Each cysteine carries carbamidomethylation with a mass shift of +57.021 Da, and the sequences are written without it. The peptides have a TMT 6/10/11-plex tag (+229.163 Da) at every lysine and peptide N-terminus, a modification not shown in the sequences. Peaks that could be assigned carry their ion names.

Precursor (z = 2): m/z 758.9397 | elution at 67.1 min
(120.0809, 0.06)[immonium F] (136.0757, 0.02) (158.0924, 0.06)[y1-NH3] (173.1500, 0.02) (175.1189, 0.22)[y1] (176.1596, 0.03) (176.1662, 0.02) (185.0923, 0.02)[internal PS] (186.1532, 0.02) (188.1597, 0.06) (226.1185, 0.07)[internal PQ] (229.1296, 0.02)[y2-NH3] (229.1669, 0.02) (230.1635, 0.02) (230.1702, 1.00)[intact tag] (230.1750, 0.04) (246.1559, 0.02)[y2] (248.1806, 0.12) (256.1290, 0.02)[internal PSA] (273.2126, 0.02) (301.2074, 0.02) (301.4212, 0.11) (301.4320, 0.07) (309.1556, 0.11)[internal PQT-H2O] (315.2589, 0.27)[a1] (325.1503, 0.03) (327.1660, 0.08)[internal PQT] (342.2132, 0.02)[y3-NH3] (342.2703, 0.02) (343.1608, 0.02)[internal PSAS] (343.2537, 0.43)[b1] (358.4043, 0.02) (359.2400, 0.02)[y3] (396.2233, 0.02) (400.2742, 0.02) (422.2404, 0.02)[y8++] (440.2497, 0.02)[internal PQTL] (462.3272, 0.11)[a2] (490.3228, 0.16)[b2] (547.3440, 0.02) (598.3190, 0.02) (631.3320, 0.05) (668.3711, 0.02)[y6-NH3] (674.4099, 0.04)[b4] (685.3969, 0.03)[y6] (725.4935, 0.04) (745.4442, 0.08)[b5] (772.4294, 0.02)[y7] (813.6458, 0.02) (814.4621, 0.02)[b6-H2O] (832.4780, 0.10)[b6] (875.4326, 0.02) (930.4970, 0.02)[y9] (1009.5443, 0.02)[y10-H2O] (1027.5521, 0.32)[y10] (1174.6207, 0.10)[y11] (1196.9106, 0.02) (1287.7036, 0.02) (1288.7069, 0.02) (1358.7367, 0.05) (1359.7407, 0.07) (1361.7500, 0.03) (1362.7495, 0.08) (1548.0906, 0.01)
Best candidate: LFPSASPQTLAR - secure, 99%
Theoretical neutral mass: 1515.8612 Da; Precursor error: +2.4 ppm; Protein: Ubiquitin carboxyl-terminal hydrolase 53 (Usp53, P15975); Residues: 789-800; Precursor neutral mass: 1515.865 Da; Order taken from the database: P7-T9

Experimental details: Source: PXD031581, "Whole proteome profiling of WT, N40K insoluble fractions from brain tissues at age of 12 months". The sample was taken from Mus musculus. Sample details: run type: fraction series; material: hippocampus; time: 12 months of age; extract: RIPA-insoluble fraction (8 M urea, 2% SDS); tmt mix: wild type and N40K transgenic; fraction: 28. Proteins were proteolysed with trypsin. Instrument = Q Exactive HF; fragmentation = HCD.